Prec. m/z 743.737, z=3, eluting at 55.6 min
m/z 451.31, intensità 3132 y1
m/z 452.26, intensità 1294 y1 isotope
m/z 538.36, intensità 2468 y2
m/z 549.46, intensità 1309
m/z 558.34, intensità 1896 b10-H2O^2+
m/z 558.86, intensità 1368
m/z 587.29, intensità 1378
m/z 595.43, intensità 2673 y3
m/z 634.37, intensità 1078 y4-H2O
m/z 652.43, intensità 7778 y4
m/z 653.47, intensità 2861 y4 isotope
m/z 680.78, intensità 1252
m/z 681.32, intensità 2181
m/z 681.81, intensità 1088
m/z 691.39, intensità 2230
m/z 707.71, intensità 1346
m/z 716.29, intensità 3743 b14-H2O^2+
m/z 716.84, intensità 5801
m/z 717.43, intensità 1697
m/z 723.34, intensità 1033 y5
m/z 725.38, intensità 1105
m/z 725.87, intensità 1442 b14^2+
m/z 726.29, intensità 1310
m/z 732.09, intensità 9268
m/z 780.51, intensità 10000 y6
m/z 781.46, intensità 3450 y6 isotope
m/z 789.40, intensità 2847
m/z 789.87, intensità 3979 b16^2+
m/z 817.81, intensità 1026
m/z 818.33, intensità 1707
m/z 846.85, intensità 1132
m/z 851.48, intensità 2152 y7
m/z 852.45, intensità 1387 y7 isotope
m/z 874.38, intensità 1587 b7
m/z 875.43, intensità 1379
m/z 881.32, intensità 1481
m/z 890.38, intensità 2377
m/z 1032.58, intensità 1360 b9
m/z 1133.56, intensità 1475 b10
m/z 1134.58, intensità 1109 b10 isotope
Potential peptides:
1. [TMTpro]-VDLGGGAGTTGSTAGAGGSK[TMTpro]: 99%
Monoisotopic mass: 2228.1894 Da
Protein match: Uncharacterized protein (KY5_2738, A0A291Q8A8)
Residues: 279-298
Organism: Streptomyces formicae
Neutral mass: 2228.189 Da
Residues whose order the peaks leave open: V1-A7, G8-T9, G11-T13

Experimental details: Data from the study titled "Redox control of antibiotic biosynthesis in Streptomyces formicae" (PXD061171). Sample species: Streptomyces formicae. Enzyme used for proteolysis: trypsin. Precursors were fragmented using CID; instrument: Orbitrap Eclipse. Low-resolution MS/MS; allow 0.5 m/z on fragment masses.